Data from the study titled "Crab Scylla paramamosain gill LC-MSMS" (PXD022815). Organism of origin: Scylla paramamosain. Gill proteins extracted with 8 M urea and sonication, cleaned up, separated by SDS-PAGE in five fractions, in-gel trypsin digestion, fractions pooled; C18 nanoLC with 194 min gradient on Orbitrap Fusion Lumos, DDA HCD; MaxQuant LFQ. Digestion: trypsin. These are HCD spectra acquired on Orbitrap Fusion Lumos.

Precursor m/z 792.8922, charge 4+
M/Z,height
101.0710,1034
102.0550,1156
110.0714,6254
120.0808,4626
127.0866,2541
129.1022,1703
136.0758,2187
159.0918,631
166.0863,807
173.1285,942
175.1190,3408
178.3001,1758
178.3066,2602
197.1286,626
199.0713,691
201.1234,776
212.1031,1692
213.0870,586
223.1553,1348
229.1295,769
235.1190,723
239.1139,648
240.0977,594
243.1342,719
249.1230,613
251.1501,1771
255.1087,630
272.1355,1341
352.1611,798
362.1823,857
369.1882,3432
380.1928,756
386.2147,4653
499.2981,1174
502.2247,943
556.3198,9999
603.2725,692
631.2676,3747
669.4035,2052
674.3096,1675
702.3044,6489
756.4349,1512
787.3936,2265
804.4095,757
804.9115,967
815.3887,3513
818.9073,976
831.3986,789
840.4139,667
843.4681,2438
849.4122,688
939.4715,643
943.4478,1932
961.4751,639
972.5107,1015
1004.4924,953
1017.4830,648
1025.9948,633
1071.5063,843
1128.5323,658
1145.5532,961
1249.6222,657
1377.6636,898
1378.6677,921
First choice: unknown
Observed mass: 3167.540 Da